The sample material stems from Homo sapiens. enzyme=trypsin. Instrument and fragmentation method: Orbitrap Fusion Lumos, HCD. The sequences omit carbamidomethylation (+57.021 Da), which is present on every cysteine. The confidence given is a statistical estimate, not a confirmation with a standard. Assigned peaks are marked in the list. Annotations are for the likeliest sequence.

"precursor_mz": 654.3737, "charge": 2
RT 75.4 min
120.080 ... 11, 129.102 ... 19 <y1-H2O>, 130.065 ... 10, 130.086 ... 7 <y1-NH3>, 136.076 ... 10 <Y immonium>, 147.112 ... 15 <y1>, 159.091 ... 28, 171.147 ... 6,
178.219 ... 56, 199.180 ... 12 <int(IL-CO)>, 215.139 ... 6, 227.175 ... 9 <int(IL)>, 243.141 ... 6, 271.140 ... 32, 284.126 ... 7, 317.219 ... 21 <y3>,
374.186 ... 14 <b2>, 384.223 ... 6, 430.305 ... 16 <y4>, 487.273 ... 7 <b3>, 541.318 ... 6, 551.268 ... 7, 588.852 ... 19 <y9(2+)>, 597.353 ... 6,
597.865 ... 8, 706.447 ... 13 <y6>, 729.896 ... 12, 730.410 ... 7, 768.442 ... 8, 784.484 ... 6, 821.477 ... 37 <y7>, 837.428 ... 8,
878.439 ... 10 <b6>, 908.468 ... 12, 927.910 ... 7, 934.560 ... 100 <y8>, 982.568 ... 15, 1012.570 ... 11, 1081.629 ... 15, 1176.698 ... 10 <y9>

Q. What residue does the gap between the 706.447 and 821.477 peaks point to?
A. Observed 115.030, residue mass 115.027, matched to aspartate (D).

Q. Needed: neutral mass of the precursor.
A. Result 1306.733 Da; calc: (m/z − 1.00728) × 2.

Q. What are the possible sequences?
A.
#1 MK[GG]LDYILGLK - 0.99

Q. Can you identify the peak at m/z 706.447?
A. m/z 706.447 represents y6, namely the last 6 residues (YILGLK), charge 1+.

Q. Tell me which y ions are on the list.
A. y1, y3, y4, y6, y7, y8 and y9.